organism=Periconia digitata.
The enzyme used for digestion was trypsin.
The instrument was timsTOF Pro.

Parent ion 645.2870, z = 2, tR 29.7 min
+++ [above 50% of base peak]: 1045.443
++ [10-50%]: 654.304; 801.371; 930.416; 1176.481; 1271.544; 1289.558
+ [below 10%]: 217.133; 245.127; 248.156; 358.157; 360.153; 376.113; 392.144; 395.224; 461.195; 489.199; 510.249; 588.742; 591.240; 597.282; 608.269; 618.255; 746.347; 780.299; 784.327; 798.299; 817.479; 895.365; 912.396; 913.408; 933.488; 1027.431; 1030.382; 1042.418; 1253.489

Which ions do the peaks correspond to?
248.156 (y2 +TK); 395.224 (y3 +F); 510.249 (y4 +D); 597.282 (y5 +S); 654.304 (y6 +G); 801.371 (y7 +F); 930.416 (y8 +E); 1045.443 (y9 +D); 1176.481 (y10 +M); 588.742 (y10^2); 245.127 (b2 +LM); 360.153 (b3 +D); 489.199 (b4 +E); 895.365 (b8); 1042.418 (b9 +F); 912.396 (y8-18); 913.408 (y8-17); 1027.431 (y9-18); 618.255 (b5-18); 217.133 (a2); 1289.558 (p); 376.113 (int(MDE)); 392.144 (int(DEF))

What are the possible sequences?
* LMDEFGSDFTK	0.99

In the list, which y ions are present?
y2, y3, y4, y5, y6, y7, y8, y9 and y10.

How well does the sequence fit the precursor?
Using the theoretical m/z of 645.2896, one obtains an error of -4.0 ppm.

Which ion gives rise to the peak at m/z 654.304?
The peak at m/z 654.304 belongs to y6, i.e. the last 6 residues (GSDFTK), charge 1+.